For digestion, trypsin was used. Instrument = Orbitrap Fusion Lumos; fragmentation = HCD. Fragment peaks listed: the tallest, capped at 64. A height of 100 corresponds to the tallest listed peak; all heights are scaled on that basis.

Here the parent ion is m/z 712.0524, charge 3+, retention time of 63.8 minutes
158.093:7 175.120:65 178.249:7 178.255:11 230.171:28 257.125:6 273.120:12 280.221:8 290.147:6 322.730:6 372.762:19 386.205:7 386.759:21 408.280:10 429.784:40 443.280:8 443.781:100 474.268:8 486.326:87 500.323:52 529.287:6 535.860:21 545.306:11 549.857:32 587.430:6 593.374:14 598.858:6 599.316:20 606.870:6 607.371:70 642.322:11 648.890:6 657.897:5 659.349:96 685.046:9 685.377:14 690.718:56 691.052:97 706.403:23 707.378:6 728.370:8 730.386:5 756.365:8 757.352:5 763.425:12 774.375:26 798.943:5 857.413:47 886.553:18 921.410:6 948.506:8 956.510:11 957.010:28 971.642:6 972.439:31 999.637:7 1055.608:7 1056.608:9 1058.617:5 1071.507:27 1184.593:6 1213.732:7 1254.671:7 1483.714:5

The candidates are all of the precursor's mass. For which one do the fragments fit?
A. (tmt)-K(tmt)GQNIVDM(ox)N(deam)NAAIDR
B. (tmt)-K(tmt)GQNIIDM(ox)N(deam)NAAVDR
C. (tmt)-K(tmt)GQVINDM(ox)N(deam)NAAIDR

Answer: A

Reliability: firm, 99%
Matched peaks: y1 at 175.120, y2 at 290.147, y4 at 474.268, y5 at 545.306, y6 at 659.349, y7 at 774.375, y8 at 921.410, b1 at 587.430, b2 2+ at 322.730, b3 2+ at 386.759, b4 at 886.553, b4 2+ at 443.781, b5 at 999.637, b5 2+ at 500.323, b6 2+ at 549.857, b7 at 1213.732, b7 2+ at 607.371, y1-NH3 at 158.093, y2-NH3 at 273.120, y3-NH3 at 386.205, y6-NH3 at 642.322, y7-H2O at 756.365, y7-NH3 at 757.352, y8-CH4SO at 857.413, y9-CH4SO at 972.439, y10-CH4SO at 1071.507, y11-CH4SO at 1184.593, y14-CH4SO at 1483.714, b7-NH3 2+ at 598.858, a5 at 971.642, prec-CH4SO 3+ at 690.718, int. NAA at 257.125, tag ion at 230.171, prec-CH4SO 3+ isotope at 691.052